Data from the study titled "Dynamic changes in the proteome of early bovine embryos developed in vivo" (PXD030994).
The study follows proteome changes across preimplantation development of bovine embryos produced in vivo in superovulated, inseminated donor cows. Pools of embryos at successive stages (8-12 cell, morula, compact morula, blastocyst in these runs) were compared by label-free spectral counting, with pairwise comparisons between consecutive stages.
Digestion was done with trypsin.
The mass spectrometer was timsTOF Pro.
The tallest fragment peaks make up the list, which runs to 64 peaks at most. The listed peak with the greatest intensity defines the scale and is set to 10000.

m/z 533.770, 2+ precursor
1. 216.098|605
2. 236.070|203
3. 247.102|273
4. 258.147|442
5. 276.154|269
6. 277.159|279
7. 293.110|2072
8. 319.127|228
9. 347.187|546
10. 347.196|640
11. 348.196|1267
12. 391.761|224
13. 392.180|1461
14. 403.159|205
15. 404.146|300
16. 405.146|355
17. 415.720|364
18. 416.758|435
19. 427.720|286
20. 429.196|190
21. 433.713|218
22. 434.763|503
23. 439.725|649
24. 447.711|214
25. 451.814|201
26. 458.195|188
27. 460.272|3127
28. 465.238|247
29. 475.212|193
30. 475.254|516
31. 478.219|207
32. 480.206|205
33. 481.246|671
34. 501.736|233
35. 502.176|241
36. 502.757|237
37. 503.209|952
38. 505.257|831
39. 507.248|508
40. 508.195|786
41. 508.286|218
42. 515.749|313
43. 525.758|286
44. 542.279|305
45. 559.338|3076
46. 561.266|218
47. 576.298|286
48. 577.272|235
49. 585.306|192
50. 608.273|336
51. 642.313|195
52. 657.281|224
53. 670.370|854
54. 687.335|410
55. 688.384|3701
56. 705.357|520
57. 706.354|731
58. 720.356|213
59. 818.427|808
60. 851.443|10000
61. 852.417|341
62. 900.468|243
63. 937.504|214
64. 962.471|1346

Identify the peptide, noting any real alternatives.
SQYEVIAEK - 0.99

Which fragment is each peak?
y7 (851.443) | y6 (688.384) | y4 (460.272) | y5 (559.338) | int YE (293.110) | int YEV (392.180) | y8-NH3 (962.471) | y6-H2O (670.370) | b4 (508.195) | y8-H2O++ (481.246) | y3 (347.196) | b2 (216.098) | y2-H2O (258.147) | y2 (276.154) | b6 (720.356) | a4 (480.206)

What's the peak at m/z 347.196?
The m/z 347.196 peak is y3, meaning the last 3 residues (AEK), charge 1+.

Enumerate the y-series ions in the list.
y2, y3, y4, y5, y6 and y7.

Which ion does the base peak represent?
m/z 851.443 is labelled y7, which refers to the last 7 residues (YEVIAEK), charge 1+.